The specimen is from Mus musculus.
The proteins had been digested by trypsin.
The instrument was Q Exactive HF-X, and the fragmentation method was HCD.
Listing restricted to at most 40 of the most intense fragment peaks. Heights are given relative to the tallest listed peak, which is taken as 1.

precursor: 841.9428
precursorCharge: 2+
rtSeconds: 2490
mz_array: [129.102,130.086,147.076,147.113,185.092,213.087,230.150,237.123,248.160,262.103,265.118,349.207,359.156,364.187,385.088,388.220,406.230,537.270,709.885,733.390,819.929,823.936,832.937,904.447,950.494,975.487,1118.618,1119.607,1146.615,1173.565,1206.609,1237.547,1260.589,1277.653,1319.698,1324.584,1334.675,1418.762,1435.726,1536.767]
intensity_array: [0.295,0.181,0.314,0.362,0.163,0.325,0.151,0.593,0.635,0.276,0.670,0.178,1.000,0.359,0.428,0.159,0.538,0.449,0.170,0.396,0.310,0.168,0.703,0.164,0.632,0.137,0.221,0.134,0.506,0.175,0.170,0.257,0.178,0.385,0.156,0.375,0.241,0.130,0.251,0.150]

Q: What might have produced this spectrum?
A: TYVISRTEPVMGTTK (secure)

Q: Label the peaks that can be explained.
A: 129.102 y1-H2O; 130.086 y1-NH3; 147.113 y1; 230.150 y2-H2O; 237.123 a2; 248.160 y2; 265.118 b2; 349.207 y3; 364.187 b3; 388.220 y4-H2O; 406.230 y4; 537.270 y5; 709.885 y13^2; 733.390 y7; 832.937 prec-H2O^2; 950.494 b8; 1118.618 a10; 1146.615 b10; 1206.609 y11; 1277.653 b11; 1319.698 y12; 1334.675 b12; 1418.762 y13; 1435.726 b13; 1536.767 b14

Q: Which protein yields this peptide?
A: E3 ubiquitin-protein ligase RBBP6 (Rbbp6, P97868), residues 86 to 100.